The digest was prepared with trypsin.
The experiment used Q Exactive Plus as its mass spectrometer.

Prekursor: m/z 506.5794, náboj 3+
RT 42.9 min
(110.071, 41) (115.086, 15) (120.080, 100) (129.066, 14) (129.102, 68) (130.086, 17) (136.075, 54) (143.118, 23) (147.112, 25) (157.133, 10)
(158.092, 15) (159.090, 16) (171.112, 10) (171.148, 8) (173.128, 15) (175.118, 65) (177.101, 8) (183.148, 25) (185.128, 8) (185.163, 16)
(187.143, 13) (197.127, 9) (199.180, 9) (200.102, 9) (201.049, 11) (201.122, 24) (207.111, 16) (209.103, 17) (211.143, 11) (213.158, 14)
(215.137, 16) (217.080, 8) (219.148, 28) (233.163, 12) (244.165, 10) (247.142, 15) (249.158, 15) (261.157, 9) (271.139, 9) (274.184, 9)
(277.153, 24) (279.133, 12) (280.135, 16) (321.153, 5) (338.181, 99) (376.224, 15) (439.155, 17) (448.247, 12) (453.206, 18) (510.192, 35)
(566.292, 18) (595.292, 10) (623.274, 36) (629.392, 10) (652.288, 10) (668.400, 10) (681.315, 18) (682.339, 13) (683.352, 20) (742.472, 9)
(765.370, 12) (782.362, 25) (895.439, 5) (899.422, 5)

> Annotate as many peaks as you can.
  110.071 Imm-H
  136.075 Imm-Y
  158.092 y1-NH3
  175.118 y1
  209.103 b2
  321.153 y2-NH3
  338.181 y2
  439.155 b4
  453.206 y3
  510.192 b5
  566.292 y4
  623.274 b6
  681.315 y5
  782.362 y6
  895.439 y7

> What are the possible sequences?
1) AHDDAILTDIDYR (secure, 99%)